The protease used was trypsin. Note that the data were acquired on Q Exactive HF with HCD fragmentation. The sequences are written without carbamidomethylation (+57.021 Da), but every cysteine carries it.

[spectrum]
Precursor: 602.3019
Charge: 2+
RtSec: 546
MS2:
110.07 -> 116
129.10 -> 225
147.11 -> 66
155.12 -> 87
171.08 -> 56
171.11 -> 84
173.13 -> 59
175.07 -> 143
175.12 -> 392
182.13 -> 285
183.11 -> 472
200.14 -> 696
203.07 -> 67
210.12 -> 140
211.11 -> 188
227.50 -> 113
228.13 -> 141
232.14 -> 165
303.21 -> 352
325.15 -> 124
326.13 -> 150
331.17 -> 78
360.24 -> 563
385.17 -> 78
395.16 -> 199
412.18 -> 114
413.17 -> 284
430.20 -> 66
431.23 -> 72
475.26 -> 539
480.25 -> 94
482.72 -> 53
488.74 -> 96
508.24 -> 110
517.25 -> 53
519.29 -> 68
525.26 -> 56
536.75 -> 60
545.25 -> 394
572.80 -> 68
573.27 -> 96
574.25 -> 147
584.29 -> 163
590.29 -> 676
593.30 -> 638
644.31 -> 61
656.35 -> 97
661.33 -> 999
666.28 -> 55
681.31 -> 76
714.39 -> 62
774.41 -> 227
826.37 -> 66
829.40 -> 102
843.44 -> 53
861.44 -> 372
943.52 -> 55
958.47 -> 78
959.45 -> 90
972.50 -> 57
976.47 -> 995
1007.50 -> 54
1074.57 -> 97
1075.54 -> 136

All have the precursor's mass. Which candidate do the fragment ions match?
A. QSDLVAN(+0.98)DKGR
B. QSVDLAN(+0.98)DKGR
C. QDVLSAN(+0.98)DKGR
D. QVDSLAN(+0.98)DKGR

Select D (QVDSLAN(+0.98)DKGR).

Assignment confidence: secure, 99%
Ion assignments:
175.12 → y1
232.14 → y2
360.24 → y3
475.26 → y4
590.29 → y5
661.33 → y6
331.17 → y6²⁺
774.41 → y7
861.44 → y8
431.23 → y8²⁺
976.47 → y9
488.74 → y9²⁺
1075.54 → y10
228.13 → b2
430.20 → b4
644.31 → y6-NH3
959.45 → y9-NH3
210.12 → b2-H2O
211.11 → b2-NH3
325.15 → b3-H2O
326.13 → b3-NH3
412.18 → b4-H2O
413.17 → b4-NH3
525.26 → b5-H2O
200.14 → a2
593.30 → parent-H2O²⁺
175.07 → int. DS-CO
203.07 → int. DS